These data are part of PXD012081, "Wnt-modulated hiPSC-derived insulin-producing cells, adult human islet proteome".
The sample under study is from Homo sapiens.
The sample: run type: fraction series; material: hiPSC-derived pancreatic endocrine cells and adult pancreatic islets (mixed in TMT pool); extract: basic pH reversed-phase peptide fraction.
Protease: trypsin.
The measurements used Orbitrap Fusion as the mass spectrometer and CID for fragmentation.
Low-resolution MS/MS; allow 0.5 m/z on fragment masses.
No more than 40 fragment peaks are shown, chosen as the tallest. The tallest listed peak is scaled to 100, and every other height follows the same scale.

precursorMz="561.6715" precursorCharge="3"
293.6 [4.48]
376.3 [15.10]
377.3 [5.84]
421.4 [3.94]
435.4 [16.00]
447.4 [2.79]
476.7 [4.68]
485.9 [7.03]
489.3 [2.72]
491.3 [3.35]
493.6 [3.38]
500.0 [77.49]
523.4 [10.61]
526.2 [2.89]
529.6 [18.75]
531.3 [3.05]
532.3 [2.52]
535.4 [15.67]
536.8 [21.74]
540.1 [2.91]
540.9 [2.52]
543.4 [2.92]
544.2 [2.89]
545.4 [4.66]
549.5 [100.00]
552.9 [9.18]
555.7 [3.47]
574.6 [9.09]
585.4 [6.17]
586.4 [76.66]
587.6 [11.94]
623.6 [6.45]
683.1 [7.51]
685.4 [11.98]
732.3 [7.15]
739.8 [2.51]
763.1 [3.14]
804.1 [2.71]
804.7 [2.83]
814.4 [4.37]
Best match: [+229.1629]-NQIFHEVPLK[+229.1629] 99%
Theoretical neutral mass: 1681.9921 Da; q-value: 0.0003; Source protein: Little elongation complex subunit 2 (ICE2, Q659A1); Organism: Homo sapiens; Observed mass: 1681.993 Da
Annotation: 549.5 is b7 2+ | 500.0 is b6 2+ | 586.4 is y3 | 435.4 is b5 2+ | 376.3 is y1 | 685.4 is y4 | 587.6 is y3 isotope | 732.3 is b4 | 585.4 is b3 | 814.4 is y5 | 489.3 is y2